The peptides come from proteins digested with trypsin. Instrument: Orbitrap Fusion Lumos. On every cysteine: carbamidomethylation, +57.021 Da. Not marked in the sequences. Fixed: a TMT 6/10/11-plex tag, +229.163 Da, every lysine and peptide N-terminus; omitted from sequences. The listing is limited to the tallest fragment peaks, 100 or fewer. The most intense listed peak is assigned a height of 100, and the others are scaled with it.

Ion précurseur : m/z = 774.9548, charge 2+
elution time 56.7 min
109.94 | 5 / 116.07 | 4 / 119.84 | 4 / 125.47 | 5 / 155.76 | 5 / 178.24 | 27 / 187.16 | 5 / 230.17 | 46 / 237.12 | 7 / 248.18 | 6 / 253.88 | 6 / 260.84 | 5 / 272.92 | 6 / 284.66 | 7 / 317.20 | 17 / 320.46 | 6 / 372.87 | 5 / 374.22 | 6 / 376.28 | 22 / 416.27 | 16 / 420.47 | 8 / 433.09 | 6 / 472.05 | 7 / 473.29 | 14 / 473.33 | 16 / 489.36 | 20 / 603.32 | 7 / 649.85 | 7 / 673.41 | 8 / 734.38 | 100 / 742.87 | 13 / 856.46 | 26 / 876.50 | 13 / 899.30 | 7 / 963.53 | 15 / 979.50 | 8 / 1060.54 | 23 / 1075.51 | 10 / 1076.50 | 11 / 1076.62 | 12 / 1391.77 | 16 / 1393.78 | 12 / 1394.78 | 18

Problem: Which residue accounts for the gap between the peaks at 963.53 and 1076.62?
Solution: gap=113.09; residue=leucine or isoleucine (L/I); residue mass=113.08

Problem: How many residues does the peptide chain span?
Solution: It has 12 residues.

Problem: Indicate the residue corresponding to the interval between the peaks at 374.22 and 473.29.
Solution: Taking the difference yields 99.07, in agreement with valine (V), residue mass 99.07.

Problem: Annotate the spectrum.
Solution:
- whole tag, 230.17
- b1, 317.20
- b2, 374.22
- y1, 376.28
- b3, 473.29
- y2, 489.36
- b5, 673.41
- y7, 876.50
- y8, 963.53
- b10, 1060.54
- y9, 1076.62

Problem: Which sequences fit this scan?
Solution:
1. SGVISGGASDLK	0.99

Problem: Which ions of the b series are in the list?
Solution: b1, b2, b3, b5 and b10.

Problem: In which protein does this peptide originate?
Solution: Structural maintenance of chromosomes protein (SMC1A, A0ABI7W7H7), residues 677 to 688.

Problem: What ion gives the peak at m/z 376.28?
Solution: What appears at m/z 376.28 is y1, namely the last residue (K), charge 1+.

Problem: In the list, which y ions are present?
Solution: y1, y2, y7, y8 and y9.